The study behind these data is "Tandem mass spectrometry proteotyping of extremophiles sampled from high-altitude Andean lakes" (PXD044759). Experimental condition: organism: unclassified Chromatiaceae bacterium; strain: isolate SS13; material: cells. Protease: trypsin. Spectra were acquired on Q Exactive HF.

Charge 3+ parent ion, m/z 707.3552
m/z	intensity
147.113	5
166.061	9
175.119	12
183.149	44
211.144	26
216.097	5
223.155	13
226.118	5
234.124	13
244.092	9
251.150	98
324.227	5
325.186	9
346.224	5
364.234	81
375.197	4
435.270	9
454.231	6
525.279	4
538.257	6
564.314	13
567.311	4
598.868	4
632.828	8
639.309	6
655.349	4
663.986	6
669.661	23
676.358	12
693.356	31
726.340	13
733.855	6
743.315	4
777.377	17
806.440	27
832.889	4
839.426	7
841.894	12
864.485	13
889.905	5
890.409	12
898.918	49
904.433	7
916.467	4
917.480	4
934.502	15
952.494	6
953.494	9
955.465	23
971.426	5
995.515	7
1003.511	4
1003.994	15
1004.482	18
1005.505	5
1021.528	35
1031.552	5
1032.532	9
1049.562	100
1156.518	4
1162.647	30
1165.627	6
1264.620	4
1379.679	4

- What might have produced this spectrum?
  IPINESSDDKSQIEEFIR (secure)

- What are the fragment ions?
  898.92 y15(2+)
183.15 a2
1021.53 y8
693.36 y5
806.44 y6
211.14 b2
669.66 y17(3+)
955.47 y16(2+)
777.38 y13(2+)
934.50 y7
1003.99 y17(2+)
564.31 y4
890.41 y15-17(2+)
841.89 y14(2+)
175.12 y1
435.27 y3
244.09 int NE
325.19 int PIN
632.83 y10(2+)
454.23 int PINE
733.86 y12(2+)
216.10 int SQ
324.23 b3
971.43 b9
889.91 y15-18(2+)
917.48 y7-17
567.31 b5
832.89 y14-18(2+)
1379.68 y11
1003.51 y8-18